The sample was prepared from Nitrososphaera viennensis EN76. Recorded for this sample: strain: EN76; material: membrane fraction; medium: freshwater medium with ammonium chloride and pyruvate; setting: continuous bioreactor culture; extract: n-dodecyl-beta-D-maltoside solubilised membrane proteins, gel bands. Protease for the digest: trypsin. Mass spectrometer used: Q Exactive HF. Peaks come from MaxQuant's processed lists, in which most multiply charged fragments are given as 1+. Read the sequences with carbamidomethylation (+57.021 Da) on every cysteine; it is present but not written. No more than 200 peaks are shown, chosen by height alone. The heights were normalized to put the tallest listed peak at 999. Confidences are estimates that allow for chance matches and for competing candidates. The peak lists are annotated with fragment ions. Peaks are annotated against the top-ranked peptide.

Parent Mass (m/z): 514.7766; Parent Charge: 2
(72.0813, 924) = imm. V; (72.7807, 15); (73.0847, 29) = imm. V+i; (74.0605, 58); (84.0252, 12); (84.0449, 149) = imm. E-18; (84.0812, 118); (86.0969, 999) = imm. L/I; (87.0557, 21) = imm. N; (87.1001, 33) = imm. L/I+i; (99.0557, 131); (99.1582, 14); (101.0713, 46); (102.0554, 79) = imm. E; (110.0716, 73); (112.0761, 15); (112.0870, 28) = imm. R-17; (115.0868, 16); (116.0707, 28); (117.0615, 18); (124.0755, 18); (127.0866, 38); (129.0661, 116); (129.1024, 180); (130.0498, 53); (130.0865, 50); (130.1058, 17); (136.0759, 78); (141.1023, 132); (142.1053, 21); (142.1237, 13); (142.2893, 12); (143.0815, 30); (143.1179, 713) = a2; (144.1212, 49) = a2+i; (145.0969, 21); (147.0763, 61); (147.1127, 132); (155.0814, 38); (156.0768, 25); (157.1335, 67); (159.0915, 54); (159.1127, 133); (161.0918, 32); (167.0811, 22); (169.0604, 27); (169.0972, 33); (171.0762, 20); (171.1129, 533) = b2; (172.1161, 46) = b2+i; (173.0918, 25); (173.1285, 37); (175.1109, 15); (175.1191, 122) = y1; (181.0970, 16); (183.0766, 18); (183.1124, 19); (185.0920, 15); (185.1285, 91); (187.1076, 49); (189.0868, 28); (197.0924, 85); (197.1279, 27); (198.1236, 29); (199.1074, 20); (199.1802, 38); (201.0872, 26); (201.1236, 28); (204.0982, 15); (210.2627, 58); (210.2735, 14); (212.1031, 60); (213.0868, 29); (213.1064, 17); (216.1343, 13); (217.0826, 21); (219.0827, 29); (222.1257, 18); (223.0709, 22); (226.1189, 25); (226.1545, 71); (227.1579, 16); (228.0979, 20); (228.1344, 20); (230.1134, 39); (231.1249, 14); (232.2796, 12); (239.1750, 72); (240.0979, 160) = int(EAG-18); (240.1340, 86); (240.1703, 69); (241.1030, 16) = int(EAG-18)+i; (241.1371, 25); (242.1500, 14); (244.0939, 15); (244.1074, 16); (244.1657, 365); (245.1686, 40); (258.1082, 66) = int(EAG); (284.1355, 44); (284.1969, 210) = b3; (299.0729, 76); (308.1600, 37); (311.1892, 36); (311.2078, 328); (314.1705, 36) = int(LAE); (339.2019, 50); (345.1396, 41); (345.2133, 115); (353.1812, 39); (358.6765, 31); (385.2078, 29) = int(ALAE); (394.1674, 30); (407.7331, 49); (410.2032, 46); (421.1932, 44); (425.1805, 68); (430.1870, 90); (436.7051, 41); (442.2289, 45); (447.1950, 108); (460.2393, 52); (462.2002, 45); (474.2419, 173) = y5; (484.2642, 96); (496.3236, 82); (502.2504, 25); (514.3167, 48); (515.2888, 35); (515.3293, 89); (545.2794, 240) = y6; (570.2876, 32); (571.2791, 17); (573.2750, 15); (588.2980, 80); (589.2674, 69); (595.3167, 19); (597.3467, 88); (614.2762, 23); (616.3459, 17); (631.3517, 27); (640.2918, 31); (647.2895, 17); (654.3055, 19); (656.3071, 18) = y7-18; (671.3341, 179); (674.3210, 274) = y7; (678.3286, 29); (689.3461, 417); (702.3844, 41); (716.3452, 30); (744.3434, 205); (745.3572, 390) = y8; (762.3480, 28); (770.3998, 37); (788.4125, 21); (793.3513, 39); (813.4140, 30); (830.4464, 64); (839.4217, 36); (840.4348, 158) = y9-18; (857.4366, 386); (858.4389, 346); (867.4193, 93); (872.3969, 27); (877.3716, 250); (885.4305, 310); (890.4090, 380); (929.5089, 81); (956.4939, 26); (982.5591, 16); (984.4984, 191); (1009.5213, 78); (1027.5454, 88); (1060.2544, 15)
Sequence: VALAEAGGNAR (confident)
PTMs: none | Mass error: -2.3 ppm | Cleavages seen: 6 of 10 | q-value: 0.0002 | Precursor neutral mass: 1027.539 Da | Order taken from the database: V1-A2, G7-A10